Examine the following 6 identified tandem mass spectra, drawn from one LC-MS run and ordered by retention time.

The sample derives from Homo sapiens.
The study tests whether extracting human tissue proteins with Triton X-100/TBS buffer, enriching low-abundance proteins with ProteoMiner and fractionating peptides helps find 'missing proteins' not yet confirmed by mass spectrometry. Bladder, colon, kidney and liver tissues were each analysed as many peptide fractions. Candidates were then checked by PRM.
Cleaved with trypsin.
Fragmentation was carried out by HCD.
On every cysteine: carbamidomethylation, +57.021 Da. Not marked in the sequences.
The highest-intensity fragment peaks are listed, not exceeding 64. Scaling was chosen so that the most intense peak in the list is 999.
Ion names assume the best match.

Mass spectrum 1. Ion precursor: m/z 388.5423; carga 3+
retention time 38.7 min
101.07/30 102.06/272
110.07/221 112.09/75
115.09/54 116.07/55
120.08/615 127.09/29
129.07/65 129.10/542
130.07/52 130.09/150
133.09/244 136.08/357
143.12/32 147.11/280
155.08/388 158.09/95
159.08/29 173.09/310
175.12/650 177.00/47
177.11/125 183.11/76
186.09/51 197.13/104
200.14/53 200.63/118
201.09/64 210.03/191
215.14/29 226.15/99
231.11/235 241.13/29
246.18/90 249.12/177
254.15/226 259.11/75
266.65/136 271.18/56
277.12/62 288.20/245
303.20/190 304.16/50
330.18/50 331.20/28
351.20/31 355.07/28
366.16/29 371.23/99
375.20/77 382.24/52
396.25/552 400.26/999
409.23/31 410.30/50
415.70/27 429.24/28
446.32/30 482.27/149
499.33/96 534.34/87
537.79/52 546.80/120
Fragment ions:
ion	m/z
y1	175.12
y4	534.34
y6++	396.25
y8++	482.27
y9++	546.80
b2	201.09
y1-NH3	158.09
y9-H2O++	537.79
a2	173.09
E immonium	102.06
R-NH3 immonium	112.09
F immonium	120.08
Best candidate: AEGDTRFLVR
How sure: 90%
Modified residues: none
Calculated mass: 1162.6095 Da
Precursor error: -3.8 ppm
Organism: Homo sapiens
Observed mass: 1162.605 Da

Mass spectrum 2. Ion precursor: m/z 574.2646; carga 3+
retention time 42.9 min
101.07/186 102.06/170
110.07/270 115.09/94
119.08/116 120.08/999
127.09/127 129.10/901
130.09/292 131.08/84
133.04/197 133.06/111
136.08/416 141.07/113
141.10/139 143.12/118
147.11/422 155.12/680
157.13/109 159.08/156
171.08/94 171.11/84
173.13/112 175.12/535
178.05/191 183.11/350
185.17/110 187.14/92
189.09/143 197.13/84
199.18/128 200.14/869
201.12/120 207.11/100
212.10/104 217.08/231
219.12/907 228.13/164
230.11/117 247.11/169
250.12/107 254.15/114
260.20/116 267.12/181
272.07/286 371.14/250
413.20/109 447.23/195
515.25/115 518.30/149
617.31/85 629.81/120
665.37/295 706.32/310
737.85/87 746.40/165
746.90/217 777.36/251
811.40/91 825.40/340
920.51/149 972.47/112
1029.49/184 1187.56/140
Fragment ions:
ion	m/z
y1	175.12
y4	518.30
y5	665.37
y6	825.40
y6++	413.20
y7	972.47
y8	1029.49
y8++	515.25
y10	1187.56
y11++	629.81
y13++	737.85
b2	247.11
b2-CH4SO	183.11
a2	219.12
int(AGT-H2O)	212.10
int(AGT)	230.11
E immonium	102.06
F immonium	120.08
C(cam) immonium	133.04
Best candidate: M[Oxidation]VSEAGTGFCFNTKR
How sure: 99%
Modified residues: oxidation on M1
Calculated mass: 1719.7709 Da
Precursor error: +0.6 ppm
Organism: Homo sapiens
Observed mass: 1719.772 Da

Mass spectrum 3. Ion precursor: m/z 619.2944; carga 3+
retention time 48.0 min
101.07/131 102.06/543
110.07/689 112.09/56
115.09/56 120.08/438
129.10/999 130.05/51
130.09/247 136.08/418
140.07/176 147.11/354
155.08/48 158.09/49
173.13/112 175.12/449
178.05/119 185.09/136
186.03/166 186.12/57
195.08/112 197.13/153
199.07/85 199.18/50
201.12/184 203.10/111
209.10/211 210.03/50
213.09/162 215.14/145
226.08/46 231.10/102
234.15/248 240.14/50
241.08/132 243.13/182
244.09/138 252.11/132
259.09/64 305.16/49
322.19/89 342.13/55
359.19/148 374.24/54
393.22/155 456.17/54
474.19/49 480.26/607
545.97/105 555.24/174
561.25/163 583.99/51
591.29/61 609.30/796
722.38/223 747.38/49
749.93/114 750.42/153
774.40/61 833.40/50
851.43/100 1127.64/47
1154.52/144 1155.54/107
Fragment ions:
ion	m/z
y1	175.12
y2	322.19
y3	393.22
y4	480.26
y5	609.30
y5++	305.16
y6	722.38
y7	851.43
y10	1154.52
b2	231.10
b4	474.19
y1-NH3	158.09
y5-H2O	591.29
y7-H2O	833.40
b2-H2O	213.09
b3-H2O	342.13
b4-H2O	456.17
b5-H2O	555.24
a1	102.06
a2	203.10
R-NH3 immonium	112.09
F immonium	120.08
Best candidate: ETENVKSSEEIESAFR isolated at M+1
How sure: 90%
Modified residues: none
Calculated mass: 1853.8643 Da
Organism: Homo sapiens
Observed mass: 1854.861 Da (M+1 peak)

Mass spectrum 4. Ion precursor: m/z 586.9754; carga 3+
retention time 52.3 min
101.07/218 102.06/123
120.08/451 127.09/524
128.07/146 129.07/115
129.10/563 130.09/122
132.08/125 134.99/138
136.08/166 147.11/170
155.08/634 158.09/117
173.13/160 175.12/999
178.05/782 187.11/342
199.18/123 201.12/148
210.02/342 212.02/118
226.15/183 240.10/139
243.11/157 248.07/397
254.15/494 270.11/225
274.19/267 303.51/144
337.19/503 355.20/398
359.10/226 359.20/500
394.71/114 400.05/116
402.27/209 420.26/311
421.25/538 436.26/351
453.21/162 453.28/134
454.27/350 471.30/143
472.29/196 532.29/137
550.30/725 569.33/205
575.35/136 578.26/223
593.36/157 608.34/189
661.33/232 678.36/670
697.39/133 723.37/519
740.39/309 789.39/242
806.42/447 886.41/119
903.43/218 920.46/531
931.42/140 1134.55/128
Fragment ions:
ion	m/z
y1	175.12
y2	274.19
y3	421.25
y4	550.30
y5	678.36
y6	806.42
y7	920.46
y9	1134.55
b2	155.08
b3	254.15
b4	355.20
b5	454.27
b7	740.39
y1-NH3	158.09
y4-H2O	532.29
y5-NH3	661.33
y6-NH3	789.39
y6-H2O++	394.71
y7-NH3	903.43
b4-H2O	337.19
b5-H2O	436.26
b6-NH3	608.34
b7-NH3	723.37
a2	127.09
a3	226.15
int(VT-CO)	173.13
int(VT)	201.12
int(NQ)	243.11
int(VTVK[Carbamyl])	471.30
Q immonium	101.07
E immonium	102.06
F immonium	120.08
Best candidate: PGVTVK[Carbamyl]DVNQQEFVR
How sure: 99%
Modified residues: carbamylation on K6
Calculated mass: 1757.9060 Da
Precursor error: -1.0 ppm
Organism: Homo sapiens
Observed mass: 1757.904 Da

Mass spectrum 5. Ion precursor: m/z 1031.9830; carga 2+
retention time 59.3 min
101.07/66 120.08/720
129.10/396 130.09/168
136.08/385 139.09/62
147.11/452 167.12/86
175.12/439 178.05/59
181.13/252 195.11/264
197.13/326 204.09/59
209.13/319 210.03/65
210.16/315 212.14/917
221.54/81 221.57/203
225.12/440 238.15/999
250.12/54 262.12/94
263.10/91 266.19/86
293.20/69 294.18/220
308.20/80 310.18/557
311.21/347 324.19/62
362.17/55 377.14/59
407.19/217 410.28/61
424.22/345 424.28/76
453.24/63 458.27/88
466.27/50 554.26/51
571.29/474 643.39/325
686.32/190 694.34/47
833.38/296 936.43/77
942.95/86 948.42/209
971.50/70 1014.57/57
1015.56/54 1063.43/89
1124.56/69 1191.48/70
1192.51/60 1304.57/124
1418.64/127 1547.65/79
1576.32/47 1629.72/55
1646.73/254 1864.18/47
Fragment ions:
ion	m/z
y1	147.11
y2	310.18
y3	424.22
y4	571.29
y5	686.32
y6	833.38
y7	948.42
y8	1063.43
y10	1304.57
y12	1547.65
y13	1646.73
y1-H2O	129.10
y1-NH3	130.09
y3-NH3	407.19
y4-NH3	554.26
int(DFN)	377.14
Q immonium	101.07
F immonium	120.08
Y immonium	136.08
Best candidate: [Acetyl]-M[Oxidation]KVVENLQDDFDFNYK
How sure: 90%
Modified residues: acetylation on the N-terminus and oxidation on M1
Calculated mass: 2061.9354 Da
Precursor error: +7.8 ppm
Organism: Homo sapiens
Observed mass: 2061.951 Da

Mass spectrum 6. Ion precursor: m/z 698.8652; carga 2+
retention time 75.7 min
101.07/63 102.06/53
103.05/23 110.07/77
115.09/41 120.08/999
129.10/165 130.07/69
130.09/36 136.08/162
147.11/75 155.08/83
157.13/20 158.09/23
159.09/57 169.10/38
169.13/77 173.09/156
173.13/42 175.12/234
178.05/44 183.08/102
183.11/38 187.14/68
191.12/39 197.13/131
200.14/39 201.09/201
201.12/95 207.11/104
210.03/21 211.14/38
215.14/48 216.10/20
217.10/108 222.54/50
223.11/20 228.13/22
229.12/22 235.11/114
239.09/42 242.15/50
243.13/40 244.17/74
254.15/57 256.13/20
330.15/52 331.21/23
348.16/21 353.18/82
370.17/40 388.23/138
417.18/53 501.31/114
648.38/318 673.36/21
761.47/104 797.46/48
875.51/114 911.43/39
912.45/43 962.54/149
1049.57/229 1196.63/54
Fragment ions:
ion	m/z
y1	175.12
y3	331.21
y4	388.23
y5	501.31
y6	648.38
y7	761.47
y8	875.51
y9	962.54
y10	1049.57
b2	201.09
b3	348.16
y1-NH3	158.09
b2-H2O	183.08
b3-H2O	330.15
b4-H2O	417.18
a1	102.06
a2	173.09
int(NI-CO)	200.14
int(FS-CO)	207.11
int(FS-H2O)	217.10
int(NI)	228.13
int(FS)	235.11
F immonium	120.08
Best candidate: EAFSSNIFLGGVR
How sure: 99%
Modified residues: none
Calculated mass: 1395.7147 Da
Precursor error: +0.8 ppm
Organism: Homo sapiens
Observed mass: 1395.716 Da